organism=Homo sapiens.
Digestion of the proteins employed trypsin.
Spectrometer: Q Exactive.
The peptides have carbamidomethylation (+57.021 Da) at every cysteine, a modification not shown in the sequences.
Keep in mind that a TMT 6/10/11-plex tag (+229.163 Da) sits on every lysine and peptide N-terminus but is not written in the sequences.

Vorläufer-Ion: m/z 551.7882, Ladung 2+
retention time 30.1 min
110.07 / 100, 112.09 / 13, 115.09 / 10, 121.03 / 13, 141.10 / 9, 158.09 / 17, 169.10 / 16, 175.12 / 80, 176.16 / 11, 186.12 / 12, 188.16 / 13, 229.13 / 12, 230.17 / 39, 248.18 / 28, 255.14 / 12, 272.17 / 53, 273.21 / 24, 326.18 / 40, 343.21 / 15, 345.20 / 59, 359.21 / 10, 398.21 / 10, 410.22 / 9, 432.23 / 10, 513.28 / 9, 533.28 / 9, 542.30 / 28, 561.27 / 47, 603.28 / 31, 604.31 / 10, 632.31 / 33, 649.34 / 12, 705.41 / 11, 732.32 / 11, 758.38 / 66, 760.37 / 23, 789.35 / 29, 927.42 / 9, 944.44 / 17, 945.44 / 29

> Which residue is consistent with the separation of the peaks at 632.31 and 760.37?
Taking the difference yields 128.06, in agreement with glutamine (Q), residue mass 128.06.

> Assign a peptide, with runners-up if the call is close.
1. N(+0.98)SEAQPAR (confident)

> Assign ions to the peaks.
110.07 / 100 unknown, 112.09 / 13 imm. R-NH3, 115.09 / 10 unknown, 121.03 / 13 unknown, 141.10 / 9 int. PA-CO, 158.09 / 17 y1-NH3+, 169.10 / 16 int. PA, 175.12 / 80 y1+, 176.16 / 11 unknown, 186.12 / 12 unknown, 188.16 / 13 unknown, 229.13 / 12 y2-NH3+, 230.17 / 39 cleaved tag, 248.18 / 28 unknown, 255.14 / 12 unknown, 272.17 / 53 unknown, 273.21 / 24 unknown, 326.18 / 40 y3-NH3+, 343.21 / 15 y3+, 345.20 / 59 b1+, 359.21 / 10 unknown, 398.21 / 10 unknown, 410.22 / 9 unknown, 432.23 / 10 b2+, 513.28 / 9 unknown, 533.28 / 9 a3+, 542.30 / 28 y5+, 561.27 / 47 b3+, 603.28 / 31 unknown, 604.31 / 10 a4+, 632.31 / 33 b4+, 649.34 / 12 unknown, 705.41 / 11 unknown, 732.32 / 11 unknown, 758.38 / 66 y7+, 760.37 / 23 b5+, 789.35 / 29 unknown, 927.42 / 9 unknown, 944.44 / 17 unknown, 945.44 / 29 unknown

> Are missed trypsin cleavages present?
Missed sites: 0.

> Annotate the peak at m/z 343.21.
The signal at m/z 343.21 corresponds to y3+, namely the last 3 residues (PAR), charge 1+.

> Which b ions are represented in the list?
b1, b2, b3, b4 and b5.